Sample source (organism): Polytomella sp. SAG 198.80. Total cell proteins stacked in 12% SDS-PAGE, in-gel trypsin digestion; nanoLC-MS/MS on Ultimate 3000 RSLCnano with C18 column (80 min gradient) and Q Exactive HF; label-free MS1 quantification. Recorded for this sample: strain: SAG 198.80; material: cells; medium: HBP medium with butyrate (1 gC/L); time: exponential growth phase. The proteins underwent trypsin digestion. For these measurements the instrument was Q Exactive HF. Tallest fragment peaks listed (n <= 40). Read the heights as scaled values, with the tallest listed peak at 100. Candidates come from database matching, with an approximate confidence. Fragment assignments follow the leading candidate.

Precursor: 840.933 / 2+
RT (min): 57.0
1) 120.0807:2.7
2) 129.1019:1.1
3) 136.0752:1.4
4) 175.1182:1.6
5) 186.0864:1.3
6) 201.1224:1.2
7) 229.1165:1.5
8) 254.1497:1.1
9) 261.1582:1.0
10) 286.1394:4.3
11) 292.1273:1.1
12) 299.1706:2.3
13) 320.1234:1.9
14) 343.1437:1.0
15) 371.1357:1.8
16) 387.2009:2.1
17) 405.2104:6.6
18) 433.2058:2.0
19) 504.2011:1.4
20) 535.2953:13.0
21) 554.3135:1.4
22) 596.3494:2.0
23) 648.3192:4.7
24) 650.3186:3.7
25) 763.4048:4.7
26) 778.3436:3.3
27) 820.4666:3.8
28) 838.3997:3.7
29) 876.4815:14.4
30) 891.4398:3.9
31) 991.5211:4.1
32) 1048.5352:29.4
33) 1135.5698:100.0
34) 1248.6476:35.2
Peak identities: 175.1182 [y1 +R], 535.2953 [y5], 650.3186 [y6 +D], 763.4048 [y7 +L], 876.4815 [y8 +I], 991.5211 [y9 +D], 1048.5352 [y10 +G], 1135.5698 [y11 +S], 1248.6476 [y12 +I], 229.1165 [b2 +LD], 286.1394 [b3 +G], 433.2058 [b4 +F], 201.1224 [a2], 405.2104 [a4], 261.1582 [internal-FI], 320.1234 [internal-DGF], 120.0807 [Imm-F]
Interpretation: LDGFISGDILDFGGVR (0.99)
Theoretical neutral mass: 1679.8519 Da | Explained intensity: 86% | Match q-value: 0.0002 | Protein: Peptidase A1 domain-containing protein (PPAR00522_LOCUS14634, A0A7S0V4E9) | Protein positions: 136-151 | Observed mass: 1679.851 Da | Stretches of unproven order: L1-D2, F12-V15